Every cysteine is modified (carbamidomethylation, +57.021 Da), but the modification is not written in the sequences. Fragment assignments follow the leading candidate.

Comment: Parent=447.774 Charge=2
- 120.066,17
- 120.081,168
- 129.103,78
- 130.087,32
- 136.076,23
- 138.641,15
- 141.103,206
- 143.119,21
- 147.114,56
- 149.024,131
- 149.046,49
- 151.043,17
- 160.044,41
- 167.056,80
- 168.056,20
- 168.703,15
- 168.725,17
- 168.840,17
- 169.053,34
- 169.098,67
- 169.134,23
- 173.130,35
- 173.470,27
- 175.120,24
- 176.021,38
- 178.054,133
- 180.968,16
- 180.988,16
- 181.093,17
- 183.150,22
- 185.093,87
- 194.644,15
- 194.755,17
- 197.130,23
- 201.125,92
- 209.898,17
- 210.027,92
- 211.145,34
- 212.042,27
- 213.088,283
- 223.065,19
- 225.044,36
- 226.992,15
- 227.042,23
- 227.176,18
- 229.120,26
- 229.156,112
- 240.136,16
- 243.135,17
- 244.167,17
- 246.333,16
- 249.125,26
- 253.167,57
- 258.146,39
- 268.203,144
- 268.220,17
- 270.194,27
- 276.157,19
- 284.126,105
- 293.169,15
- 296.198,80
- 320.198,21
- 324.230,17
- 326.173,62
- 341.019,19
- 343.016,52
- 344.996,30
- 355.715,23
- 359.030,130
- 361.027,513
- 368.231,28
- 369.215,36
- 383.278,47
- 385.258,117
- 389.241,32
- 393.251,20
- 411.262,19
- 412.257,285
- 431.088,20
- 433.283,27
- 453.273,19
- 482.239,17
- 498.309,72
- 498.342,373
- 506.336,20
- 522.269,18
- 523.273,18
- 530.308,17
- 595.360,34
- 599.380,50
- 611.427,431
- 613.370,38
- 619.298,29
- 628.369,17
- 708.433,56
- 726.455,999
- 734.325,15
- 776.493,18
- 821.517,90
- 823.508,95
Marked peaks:
m/z 229.16: y2
m/z 385.26: y3
m/z 498.34: y4
m/z 611.43: y5
m/z 726.46: y6
m/z 823.51: y7
m/z 412.26: y7^2
m/z 169.10: b2
m/z 284.13: b3
m/z 211.15: y2-18
m/z 368.23: y3-17
m/z 141.10: a2
m/z 185.09: internal PD-28
m/z 201.13: internal DI-28
m/z 213.09: internal PD
m/z 227.18: internal II
m/z 229.12: internal DI
m/z 270.19: internal IR
m/z 326.17: internal PDI
m/z 383.28: internal IIR
m/z 498.31: internal DIIR
m/z 595.36: internal PDIIR
Putative IDs:
- APDIIRPL | 99%
PTMs: none; Elemental formula: C41H71N11O11; Share of listed intensity explained: 52%; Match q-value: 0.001; Specificity: one end was not made by the enzyme

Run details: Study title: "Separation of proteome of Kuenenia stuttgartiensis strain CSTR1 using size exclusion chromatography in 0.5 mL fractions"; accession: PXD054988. Sample from Candidatus Kuenenia stuttgartensis. Recorded for this sample: run type: fraction series; strain: CSTR1; material: cell extract; extract: size exclusion fraction F4 (0.5 mL); fraction: F4. Proteins were proteolysed with trypsin. Run on Orbitrap Fusion, fragmented with HCD.